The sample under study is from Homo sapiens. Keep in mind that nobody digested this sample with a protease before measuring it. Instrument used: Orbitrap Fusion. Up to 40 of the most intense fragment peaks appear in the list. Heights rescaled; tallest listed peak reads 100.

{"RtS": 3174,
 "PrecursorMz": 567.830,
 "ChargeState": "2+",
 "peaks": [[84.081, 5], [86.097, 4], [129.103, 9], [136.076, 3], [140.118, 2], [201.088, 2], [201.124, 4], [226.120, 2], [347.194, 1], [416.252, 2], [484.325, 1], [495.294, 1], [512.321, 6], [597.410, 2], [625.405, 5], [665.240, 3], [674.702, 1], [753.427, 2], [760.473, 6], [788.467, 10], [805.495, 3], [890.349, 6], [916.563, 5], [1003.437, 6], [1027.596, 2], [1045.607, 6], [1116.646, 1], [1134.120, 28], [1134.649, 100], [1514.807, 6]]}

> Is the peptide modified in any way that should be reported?
No modifications to list.

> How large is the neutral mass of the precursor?
Computed: 1133.645 Da. Method: (m/z − 1.00728) × 2.

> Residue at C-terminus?
That is alanine (A).

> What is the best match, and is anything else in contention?
RLIELYKEA
Certainty: 0.99

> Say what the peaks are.
347.194 [y3], 512.321 [b4], 625.405 [b5], 788.467 [b6], 916.563 [b7], 1045.607 [b8], 201.088 [y2-H2O], 495.294 [b4-NH3], 1027.596 [b8-H2O], 484.325 [a4], 597.410 [a5], 760.473 [a6], 1134.649 [precursor], 84.081 [K-NH3 immonium], 86.097 [L/I immonium], 136.076 [Y immonium]

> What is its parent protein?
Transaldolase (TALDO1, P37837), residues 124 to 132.

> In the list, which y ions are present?
y3.

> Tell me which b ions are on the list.
b4, b5, b6, b7 and b8.

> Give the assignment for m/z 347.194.
m/z 347.194 corresponds to y3, i.e. the last 3 residues (KEA), charge 1+.